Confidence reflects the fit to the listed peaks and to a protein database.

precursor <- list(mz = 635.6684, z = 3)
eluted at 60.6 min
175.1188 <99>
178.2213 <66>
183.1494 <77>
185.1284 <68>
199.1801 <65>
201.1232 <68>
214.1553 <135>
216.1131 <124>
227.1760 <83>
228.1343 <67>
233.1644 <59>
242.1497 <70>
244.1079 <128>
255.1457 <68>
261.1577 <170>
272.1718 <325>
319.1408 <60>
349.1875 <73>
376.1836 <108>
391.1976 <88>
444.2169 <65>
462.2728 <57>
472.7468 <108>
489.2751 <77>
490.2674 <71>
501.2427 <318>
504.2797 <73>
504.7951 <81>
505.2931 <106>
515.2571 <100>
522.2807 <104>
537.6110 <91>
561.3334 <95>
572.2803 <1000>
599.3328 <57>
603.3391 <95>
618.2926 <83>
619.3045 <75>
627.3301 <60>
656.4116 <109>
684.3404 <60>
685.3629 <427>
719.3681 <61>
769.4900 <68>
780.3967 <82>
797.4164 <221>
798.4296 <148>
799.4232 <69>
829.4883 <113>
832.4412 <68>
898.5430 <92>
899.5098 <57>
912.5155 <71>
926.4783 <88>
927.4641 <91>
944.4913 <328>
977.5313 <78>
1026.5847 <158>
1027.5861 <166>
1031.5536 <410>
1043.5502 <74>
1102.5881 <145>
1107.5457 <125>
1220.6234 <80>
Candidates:
- VGGYILGEFGNLIAGD(cam)PR (prob. 90%)
Calculated monoisotopic mass: 1903.9792 Da; Mass error: +2.2 ppm; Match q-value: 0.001; Measured neutral mass: 1903.983 Da
Assigned peaks: 175.1188: y(1) | 242.1497: int. IAG | 255.1457: y(2)-NH3 | 272.1718: y(2) | 319.1408: int. FGN | 391.1976: int. GGYI | 444.2169: y(3) | 462.2728: a(5) | 490.2674: b(5) | 501.2427: y(4) | 572.2803: y(5) | 603.3391: b(6) | 685.3629: y(6) | 1107.5457: b(11) | 1220.6234: b(12)

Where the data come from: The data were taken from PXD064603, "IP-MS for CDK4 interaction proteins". The origin of the sample is Homo sapiens. Sample conditions: strain: HEK-293T; material: cells; genotype: Flag-CDK4 overexpression; treatment: anti-Flag immunoprecipitation; time: 48 h after transfection; extract: Flag M2-agarose pull-down, SDS-PAGE. Proteins were cut into peptides with trypsin. The instrument was Orbitrap Fusion Lumos, and the fragmentation method was HCD.